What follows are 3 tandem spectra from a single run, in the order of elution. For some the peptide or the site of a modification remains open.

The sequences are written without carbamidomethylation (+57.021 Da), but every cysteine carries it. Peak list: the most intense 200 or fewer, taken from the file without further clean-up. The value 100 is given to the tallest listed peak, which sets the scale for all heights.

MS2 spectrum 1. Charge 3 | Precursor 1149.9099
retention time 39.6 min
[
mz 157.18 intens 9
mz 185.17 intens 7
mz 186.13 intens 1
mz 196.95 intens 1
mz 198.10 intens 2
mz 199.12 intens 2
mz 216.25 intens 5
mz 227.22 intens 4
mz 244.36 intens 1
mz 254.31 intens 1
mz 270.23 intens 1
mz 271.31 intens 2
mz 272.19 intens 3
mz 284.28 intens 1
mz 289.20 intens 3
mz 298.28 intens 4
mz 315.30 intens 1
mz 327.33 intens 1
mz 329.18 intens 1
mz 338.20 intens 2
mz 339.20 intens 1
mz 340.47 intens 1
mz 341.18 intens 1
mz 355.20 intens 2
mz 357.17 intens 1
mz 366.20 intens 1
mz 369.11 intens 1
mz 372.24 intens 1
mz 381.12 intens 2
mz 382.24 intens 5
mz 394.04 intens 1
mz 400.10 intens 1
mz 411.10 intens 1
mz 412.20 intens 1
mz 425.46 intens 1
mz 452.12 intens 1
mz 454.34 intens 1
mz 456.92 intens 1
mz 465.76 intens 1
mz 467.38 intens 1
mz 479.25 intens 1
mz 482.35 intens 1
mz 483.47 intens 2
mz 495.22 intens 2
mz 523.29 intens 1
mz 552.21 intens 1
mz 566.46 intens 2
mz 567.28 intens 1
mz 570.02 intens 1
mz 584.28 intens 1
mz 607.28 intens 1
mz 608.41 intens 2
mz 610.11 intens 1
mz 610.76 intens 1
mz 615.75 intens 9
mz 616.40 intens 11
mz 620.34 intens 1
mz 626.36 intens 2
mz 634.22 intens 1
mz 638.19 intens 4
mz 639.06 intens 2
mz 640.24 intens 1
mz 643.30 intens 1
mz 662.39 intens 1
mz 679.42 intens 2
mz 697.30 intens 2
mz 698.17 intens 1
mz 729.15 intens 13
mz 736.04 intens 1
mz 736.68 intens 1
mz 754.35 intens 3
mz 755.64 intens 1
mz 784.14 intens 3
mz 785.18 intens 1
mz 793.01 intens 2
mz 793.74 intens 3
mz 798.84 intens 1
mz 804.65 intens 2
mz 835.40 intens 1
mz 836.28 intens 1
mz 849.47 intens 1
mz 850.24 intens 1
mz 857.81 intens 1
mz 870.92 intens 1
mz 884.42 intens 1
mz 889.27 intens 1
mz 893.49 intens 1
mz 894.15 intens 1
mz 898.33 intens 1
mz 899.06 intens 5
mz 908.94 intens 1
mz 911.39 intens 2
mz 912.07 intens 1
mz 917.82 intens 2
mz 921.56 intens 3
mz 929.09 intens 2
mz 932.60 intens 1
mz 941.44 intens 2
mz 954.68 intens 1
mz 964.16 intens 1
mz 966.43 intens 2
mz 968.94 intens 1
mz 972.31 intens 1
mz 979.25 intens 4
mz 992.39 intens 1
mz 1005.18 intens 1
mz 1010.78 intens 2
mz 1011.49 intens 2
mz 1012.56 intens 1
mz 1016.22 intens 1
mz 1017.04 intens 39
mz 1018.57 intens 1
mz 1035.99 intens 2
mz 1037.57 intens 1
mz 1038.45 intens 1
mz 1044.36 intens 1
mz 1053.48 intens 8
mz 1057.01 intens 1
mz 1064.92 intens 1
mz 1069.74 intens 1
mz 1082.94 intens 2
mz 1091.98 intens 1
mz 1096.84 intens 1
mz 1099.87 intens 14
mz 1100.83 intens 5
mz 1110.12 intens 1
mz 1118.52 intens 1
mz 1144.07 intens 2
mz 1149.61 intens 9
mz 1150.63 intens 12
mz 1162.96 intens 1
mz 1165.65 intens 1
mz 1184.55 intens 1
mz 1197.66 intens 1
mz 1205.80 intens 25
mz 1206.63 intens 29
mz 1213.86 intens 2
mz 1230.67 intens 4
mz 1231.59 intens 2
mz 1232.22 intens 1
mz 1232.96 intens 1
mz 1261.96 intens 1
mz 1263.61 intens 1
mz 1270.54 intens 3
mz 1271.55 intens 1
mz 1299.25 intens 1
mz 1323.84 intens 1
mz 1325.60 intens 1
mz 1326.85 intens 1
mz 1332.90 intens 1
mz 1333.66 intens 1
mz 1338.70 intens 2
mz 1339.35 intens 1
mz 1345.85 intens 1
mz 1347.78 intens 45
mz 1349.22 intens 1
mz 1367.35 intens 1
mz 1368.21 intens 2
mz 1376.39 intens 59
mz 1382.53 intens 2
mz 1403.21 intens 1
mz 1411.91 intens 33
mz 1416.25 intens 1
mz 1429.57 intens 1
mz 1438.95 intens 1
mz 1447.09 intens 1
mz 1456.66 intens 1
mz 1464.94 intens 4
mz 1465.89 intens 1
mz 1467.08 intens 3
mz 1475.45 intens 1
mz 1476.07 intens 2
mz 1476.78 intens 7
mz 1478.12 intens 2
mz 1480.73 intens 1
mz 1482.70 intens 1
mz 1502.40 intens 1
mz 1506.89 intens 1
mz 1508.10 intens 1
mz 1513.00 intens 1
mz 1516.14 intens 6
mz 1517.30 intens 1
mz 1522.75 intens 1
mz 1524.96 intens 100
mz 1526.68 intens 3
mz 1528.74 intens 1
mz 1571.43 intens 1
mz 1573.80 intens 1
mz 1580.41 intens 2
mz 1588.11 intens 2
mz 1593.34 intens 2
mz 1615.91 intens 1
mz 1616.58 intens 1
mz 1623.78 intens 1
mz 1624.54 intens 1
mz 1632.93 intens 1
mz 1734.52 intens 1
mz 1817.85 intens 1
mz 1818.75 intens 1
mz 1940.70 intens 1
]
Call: ALSQPEAGPGEPDQLTASLQ[Deamidated]PEPPAPARPSAGGPR [fair]; or ALSQPEAGPGEPDQ[Deamidated]LTASLQPEPPAPARPSAGGPR [speculative]
The doubt is over which residue is modified.
Explained peaks under the best match: y10++ = 483.47 | y13+ +PPA = 1230.67 | y13++ = 615.75 | y15++ +PE = 729.15 | y16++ +Q[Deamidated] = 793.74 | y22++ = 1099.87 | y24+++ +PD = 804.65 | y25++ +E = 1270.54 | y27++ +PG = 1347.78 | y27+++ = 899.06 | y28++ +G = 1376.39 | y28+++ = 917.82 | y29++ +A = 1411.91 | y31++ +PE = 1524.96 | y31+++ = 1017.04 | b2+ +AL = 185.17 | b6+ = 626.36 | b7+ +A = 697.30 | b8+ +G = 754.35 | y27-H2O++ = 1338.70 | y32-H2O+++ = 1053.48 | b4-H2O+ = 382.24 | b7-H2O+ = 679.42 | a2+ or y1-H2O+ = 157.18 | y13+ M+1 = 1231.59

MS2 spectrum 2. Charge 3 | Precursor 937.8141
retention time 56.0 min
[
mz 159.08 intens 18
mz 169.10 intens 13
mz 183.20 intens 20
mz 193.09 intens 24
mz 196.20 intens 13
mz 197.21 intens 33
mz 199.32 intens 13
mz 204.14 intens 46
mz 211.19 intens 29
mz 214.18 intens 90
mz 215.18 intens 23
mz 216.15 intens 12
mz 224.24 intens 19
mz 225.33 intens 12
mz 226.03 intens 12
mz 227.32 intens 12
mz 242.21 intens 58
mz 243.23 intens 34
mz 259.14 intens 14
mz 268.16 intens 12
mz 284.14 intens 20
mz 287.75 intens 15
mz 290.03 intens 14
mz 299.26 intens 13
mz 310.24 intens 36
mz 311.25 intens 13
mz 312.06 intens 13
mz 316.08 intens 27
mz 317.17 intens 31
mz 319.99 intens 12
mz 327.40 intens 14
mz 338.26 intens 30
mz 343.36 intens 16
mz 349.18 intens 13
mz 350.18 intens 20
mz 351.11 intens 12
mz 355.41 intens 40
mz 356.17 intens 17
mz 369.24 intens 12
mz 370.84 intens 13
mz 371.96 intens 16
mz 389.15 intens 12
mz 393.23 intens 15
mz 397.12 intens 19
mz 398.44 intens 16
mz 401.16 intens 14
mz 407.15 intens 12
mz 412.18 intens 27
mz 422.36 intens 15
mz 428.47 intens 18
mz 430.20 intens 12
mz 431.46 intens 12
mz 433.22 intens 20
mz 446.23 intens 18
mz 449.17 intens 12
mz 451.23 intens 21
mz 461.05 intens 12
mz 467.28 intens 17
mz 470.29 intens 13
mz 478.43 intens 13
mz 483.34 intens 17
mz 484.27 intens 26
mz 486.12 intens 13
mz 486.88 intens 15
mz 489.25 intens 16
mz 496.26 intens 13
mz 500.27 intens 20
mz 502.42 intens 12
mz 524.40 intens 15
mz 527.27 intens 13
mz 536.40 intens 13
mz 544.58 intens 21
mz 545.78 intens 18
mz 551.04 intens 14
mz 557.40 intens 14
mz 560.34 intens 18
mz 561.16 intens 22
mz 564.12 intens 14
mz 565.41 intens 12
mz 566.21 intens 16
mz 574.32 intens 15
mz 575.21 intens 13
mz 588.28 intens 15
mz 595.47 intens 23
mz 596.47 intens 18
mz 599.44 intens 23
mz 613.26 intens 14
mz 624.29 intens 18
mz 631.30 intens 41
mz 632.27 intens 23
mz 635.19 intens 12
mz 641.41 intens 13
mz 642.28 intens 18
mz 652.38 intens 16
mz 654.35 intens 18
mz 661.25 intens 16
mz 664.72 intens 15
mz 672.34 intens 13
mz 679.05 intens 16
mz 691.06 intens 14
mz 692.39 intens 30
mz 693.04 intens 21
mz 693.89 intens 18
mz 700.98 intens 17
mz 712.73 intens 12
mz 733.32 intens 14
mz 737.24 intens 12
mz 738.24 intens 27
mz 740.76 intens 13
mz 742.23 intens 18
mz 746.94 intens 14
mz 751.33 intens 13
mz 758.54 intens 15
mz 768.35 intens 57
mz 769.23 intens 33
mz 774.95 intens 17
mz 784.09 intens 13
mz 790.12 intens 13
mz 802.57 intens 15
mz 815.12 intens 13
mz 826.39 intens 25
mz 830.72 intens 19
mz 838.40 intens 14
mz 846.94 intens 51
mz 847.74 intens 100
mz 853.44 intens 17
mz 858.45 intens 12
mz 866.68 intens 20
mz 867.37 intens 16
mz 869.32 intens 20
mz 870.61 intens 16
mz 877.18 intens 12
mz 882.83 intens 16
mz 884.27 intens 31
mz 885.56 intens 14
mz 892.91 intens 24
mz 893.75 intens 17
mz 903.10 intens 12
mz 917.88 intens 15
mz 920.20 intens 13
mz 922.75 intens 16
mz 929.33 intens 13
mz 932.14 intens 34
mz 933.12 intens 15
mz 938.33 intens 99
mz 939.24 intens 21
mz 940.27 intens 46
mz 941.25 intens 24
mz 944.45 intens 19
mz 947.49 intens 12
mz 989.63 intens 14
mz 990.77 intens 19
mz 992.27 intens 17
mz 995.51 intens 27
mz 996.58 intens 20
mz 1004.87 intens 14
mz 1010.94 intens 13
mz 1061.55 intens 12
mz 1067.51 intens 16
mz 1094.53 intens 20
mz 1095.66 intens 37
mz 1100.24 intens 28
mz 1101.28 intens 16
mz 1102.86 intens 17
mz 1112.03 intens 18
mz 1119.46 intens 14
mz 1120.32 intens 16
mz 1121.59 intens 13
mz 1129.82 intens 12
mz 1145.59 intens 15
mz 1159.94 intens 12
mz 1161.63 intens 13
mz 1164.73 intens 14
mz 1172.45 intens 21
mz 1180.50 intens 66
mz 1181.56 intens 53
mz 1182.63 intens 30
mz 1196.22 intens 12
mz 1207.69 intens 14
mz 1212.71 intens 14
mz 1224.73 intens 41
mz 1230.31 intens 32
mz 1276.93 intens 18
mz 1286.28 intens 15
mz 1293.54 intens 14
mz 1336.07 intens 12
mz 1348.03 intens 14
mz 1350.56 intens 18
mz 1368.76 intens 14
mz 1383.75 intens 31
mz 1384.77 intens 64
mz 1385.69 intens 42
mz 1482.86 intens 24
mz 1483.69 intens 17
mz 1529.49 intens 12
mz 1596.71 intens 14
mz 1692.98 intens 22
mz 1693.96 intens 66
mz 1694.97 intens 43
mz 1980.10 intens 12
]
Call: QLIEEGYVGEPLVCEVQ[Deamidated]VHGGSLLGK [fair]; or QLIEEGYVGEPLVCEVQVHGGSLLGK selected as M+1 [speculative]
Deamidation and a 13C precursor both add about 1 Da.
Explained peaks under the best match: y2+ +GK = 204.14 | y3+ +L = 317.17 | y6+ +GSL = 574.32 | y7+ +G = 631.30 | y8+ +H = 768.35 | y10+ +Q[Deamidated]V = 996.58 | y11+ +V = 1095.66 | y12+ +E = 1224.73 | y13+ +C = 1384.77 | y13++ = 693.04 | y16+ +PLV = 1693.96 | y16++ = 847.74 | y18++ +GE = 940.27 | y21++ +GYV = 1100.24 | y22++ +E = 1164.73 | b2+ +QL = 242.21 | b3+ +I = 355.41 | b4+ +E = 484.27 | b5+ +E = 613.26 | b9+ = 989.63 | y3-H2O+ = 299.26 | y6-NH3+ = 557.40 | y12-NH3+ = 1207.69 | b3-NH3+ = 338.26 | b6-H2O+ = 652.38 | a2+ = 214.18 | precursor-H2O+++ = 932.14 | y7+ M+1 = 632.27 | y8+ M+1 = 769.23 | y13+ M+1 = 1385.69 | y16+ M+1 = 1694.97

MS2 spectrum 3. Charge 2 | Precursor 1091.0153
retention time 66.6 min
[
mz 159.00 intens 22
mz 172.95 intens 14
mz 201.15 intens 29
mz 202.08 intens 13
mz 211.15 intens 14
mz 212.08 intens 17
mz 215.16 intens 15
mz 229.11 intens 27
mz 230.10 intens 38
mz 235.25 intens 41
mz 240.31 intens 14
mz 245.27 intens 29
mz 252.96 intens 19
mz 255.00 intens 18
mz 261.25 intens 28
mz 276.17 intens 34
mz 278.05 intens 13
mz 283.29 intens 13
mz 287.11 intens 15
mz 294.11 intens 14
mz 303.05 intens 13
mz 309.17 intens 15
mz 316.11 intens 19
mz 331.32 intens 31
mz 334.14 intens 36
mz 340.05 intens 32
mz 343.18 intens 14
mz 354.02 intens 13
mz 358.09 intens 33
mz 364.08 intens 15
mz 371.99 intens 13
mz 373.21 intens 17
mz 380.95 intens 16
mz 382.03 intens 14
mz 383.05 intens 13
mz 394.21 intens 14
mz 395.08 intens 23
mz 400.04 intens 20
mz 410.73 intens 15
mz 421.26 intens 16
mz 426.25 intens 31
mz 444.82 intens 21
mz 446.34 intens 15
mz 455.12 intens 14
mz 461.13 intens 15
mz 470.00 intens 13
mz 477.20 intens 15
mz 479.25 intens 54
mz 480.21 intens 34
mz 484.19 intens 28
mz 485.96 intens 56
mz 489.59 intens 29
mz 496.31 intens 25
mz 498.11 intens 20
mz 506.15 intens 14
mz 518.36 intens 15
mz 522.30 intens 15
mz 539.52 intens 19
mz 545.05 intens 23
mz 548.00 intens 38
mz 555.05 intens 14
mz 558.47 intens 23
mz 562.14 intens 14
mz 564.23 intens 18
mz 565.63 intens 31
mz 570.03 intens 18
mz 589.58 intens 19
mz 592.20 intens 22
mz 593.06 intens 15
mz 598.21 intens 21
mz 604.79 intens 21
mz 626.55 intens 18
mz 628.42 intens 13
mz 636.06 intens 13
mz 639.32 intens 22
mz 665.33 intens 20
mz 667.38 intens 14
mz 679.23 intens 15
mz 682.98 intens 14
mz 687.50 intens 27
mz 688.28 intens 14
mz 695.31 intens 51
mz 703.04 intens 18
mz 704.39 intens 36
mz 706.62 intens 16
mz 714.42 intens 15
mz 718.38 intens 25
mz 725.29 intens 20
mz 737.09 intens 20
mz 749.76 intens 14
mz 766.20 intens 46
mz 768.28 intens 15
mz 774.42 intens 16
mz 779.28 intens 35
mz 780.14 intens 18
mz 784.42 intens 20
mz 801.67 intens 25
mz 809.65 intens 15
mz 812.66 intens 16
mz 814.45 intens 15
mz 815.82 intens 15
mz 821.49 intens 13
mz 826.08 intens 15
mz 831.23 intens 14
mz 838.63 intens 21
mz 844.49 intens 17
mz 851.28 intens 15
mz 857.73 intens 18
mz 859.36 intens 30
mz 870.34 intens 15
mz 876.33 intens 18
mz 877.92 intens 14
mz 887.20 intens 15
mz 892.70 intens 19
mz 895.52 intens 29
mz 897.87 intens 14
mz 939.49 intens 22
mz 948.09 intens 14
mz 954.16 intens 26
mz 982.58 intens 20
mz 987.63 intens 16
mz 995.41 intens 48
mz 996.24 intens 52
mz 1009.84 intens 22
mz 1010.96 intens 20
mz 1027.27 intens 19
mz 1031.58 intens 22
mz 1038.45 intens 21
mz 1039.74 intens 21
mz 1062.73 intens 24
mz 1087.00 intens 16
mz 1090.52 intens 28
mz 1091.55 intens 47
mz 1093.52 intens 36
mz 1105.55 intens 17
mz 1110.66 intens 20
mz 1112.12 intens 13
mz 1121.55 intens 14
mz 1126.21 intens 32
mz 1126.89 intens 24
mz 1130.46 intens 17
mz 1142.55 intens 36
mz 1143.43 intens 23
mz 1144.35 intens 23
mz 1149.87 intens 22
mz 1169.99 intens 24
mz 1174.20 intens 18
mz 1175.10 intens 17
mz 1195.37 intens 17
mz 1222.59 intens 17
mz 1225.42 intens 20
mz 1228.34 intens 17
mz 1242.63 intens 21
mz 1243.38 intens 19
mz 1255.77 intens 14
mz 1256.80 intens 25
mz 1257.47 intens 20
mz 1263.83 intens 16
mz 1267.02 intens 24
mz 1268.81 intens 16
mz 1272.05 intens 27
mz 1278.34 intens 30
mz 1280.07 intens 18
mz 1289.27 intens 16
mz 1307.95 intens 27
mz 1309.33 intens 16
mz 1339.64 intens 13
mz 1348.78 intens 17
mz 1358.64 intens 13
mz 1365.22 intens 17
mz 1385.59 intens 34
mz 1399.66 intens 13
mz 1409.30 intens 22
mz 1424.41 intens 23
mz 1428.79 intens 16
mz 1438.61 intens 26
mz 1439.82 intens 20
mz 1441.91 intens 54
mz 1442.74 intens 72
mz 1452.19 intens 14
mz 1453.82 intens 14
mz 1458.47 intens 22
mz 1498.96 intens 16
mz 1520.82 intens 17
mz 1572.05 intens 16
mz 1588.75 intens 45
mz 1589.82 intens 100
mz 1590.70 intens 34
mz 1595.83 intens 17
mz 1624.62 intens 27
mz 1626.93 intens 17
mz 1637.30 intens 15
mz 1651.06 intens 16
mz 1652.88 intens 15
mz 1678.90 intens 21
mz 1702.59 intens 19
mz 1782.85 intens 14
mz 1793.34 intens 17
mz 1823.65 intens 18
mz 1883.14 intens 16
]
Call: YAEDIFGELFTQ[Deamidated]ANTFASR [tentative]; or YAEDIFGELFTQANTFASR selected as M+1 [tentative]
Deamidation and a 13C precursor both add about 1 Da.
Explained peaks under the best match: y6+ = 695.31 | y7+ +A = 766.20 | y8+ +Q[Deamidated] = 895.52 | y9+ +T = 996.24 | y12+ +ELF = 1385.59 | y13+ +G = 1442.74 | y14+ +F = 1589.82 | b2+ +YA = 235.25 | b3+ +E = 364.08 | b4+ +D = 479.25 | b5+ +I = 592.20 | b9+ = 1038.45 | b4-H2O+ = 461.13 | a7+ = 768.28 | a5+ or y5-NH3+ = 564.23 | y14+ M+1 = 1590.70

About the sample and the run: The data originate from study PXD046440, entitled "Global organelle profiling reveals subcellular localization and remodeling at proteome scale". Species in the dataset: Homo sapiens and Human coronavirus OC43. Experimental condition: strain: HEK293; material: cells. The peptides result from digestion with trypsin. For these measurements the instrument was Orbitrap Fusion Lumos and fragmentation was done by HCD. The fragment scans are low resolution (about ±0.5 m/z).